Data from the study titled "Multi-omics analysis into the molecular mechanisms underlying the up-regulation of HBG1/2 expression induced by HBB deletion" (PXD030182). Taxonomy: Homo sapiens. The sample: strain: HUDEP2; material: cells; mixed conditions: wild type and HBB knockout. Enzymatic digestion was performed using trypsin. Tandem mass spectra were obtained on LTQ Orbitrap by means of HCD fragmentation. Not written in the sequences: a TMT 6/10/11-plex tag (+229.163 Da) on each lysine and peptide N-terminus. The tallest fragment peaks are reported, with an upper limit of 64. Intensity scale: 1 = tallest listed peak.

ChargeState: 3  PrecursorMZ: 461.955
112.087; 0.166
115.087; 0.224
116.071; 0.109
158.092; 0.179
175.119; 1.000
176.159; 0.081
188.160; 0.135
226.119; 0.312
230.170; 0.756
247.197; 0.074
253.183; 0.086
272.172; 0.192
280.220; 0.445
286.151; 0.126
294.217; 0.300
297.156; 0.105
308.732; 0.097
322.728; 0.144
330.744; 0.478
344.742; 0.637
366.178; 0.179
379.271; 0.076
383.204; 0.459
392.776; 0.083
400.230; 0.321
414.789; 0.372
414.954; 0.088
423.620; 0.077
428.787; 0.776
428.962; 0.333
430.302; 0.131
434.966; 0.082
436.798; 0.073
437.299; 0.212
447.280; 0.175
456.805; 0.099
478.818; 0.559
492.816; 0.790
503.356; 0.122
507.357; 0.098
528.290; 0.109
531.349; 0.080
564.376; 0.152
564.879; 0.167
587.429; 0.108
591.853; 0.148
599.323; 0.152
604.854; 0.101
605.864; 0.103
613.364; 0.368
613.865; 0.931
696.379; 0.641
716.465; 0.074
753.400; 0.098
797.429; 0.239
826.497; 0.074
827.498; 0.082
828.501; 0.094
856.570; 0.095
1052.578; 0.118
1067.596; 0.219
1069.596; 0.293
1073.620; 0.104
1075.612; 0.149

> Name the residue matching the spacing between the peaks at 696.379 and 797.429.
A difference of 101.050 is observed; it matches threonine (T), residue mass 101.048.

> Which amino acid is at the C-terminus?
Arginine, symbol R.

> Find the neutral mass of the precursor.
1382.843 Da, where the mass equals 3 times (m/z − 1.00728).

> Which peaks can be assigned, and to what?
112.087 [immonium R-NH3], 158.092 [y(1)-NH3+], 175.119 [y(1)+], 230.170 [whole tag], 286.151 [y(2)-NH3+], 294.217 [b(1)++], 297.156 [int(PAQ)], 344.742 [b(2)++], 383.204 [y(3)-NH3+], 400.230 [y(3)+], 428.787 [b(4)++], 492.816 [b(5)++], 528.290 [y(4)+], 587.429 [b(1)+], 599.323 [y(5)+], 696.379 [y(6)+], 797.429 [y(7)+], 856.570 [b(4)+]

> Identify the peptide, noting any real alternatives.
KTPAQPQR
Match confidence: 99%
Also possible: none close

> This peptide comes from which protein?
Targeting protein for Xklp2 (TPX2, Q9ULW0), residues 112 to 119.

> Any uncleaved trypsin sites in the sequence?
1 altogether: after K1.